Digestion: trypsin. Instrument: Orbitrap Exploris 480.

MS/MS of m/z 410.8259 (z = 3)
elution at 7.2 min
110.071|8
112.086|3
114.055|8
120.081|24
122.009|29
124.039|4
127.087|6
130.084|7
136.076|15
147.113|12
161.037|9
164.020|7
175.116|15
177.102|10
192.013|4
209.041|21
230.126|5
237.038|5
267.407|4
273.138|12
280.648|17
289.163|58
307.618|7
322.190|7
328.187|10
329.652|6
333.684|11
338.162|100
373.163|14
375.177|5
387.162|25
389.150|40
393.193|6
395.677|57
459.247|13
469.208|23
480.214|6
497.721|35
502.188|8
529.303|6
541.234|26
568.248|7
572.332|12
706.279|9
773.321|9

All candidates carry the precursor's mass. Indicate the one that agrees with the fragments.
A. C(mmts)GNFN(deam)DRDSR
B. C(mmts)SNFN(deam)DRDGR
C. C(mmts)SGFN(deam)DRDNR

C: C(mmts)SGFN(deam)DRDNR.

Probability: 0.99
Labelled peaks:
| m/z | ion |
|---|---|
| 112.086 | R-NH3 immonium |
| 120.081 | F immonium |
| 122.009 | a1 |
| 175.116 | y1 |
| 209.041 | a2 |
| 237.038 | b2 |
| 280.648 | y4^2 |
| 289.163 | y2 |
| 329.652 | y5-NH3^2 |
| 338.162 | y5^2 |
| 387.162 | y3-NH3 |
| 395.677 | y6^2 |
| 469.208 | y7^2 |
| 497.721 | y8^2 |
| 502.188 | int(N(deam)DRD) |
| 541.234 | y9^2 |
| 773.321 | y6-NH3 |